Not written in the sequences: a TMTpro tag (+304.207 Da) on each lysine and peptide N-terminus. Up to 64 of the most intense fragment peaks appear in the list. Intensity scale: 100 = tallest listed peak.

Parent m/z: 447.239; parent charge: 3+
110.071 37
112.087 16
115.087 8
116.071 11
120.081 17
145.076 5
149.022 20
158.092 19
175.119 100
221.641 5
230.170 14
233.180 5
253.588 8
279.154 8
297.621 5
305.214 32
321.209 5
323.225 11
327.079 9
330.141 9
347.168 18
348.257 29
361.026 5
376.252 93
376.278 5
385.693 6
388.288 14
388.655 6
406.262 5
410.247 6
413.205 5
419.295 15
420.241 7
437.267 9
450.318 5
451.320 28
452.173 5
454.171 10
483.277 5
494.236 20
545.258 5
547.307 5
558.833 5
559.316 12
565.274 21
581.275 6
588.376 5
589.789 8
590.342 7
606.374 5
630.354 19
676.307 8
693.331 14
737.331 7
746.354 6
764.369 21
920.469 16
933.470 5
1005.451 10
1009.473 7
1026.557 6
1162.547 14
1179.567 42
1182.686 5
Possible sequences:
  DRAQAFGDR (99%)
Modifications: only the fixed ones
Formula: C50[13C]7H91N17[15N]2O18
Intensity explained: 39%
Bonds covered: 7 of 8
From protein: Apolipoprotein E (Apoe, P08226)
Protein's organism: Mus musculus
Precursor neutral mass: 1338.695 Da
Order not fixed by the main ion series: G7-D8
Fragment matches:
m/z 175.119: y1+
m/z 305.214: cleaved tag
m/z 764.369: y7+
m/z 565.274: y5+
m/z 494.236: y4+
m/z 630.354: b3-NH3+
m/z 158.092: y1-NH3+
m/z 347.168: y3+
m/z 120.081: immonium F
m/z 920.469: y8+
m/z 112.087: immonium R-NH3
m/z 693.331: y6+
m/z 559.316: b2-NH3+
m/z 330.141: y3-NH3+
m/z 676.307: y6-NH3+
m/z 420.241: b1+
m/z 746.354: y7-H2O+

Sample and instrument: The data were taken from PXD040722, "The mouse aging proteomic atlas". The sample was prepared from Mus musculus. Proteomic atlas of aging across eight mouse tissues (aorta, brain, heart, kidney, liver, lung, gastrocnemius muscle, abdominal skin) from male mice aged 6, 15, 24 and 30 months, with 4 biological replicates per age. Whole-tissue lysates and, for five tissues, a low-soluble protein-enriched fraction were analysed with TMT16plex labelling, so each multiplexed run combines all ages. Experimental condition: strain: C57BL/6J; genotype: wild type; mixed in run: ages 6, 15, 24 and 30 months. Peptides were produced with trypsin as the protease. The measurements were made on Orbitrap Fusion Lumos.